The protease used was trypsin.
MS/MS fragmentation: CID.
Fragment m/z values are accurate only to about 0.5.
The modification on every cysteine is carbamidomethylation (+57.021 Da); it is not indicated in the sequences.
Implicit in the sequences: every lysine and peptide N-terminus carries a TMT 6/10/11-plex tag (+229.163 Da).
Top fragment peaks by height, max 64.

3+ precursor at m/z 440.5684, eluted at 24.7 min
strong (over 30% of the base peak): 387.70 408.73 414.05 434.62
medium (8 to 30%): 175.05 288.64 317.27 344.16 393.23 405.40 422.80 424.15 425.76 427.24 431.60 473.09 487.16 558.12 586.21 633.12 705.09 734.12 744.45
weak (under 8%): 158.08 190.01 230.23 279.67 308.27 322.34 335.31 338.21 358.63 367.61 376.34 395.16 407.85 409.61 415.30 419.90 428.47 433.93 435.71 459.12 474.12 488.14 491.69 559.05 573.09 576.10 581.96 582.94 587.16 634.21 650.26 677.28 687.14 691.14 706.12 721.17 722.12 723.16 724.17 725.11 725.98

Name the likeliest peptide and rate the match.
#1 NEITGHTYR (0.99)

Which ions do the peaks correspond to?
mz,ion
175.05,y(1)
288.64,y(4) 2+
317.27,y(5) 2+
338.21,y(2)
344.16,b(1) or b(4) 2+
367.61,y(6) 2+
424.15,y(7) 2+
434.62,parent-H2O 3+
473.09,b(2)
474.12,b(2) iso1
491.69,b(7) 2+
558.12,a(3) or y(4)-H2O
576.10,y(4)
586.21,b(3)
587.16,b(3) iso1
633.12,y(5)
634.21,y(5) iso1
687.14,b(4)
734.12,y(6)
744.45,b(5)

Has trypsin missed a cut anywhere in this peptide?
No.

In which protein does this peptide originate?
DENN domain-containing protein 5B (Dennd5b, A2RSQ0), residues 1015 to 1023.

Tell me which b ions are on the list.
b2, b3, b4, b5 and b7.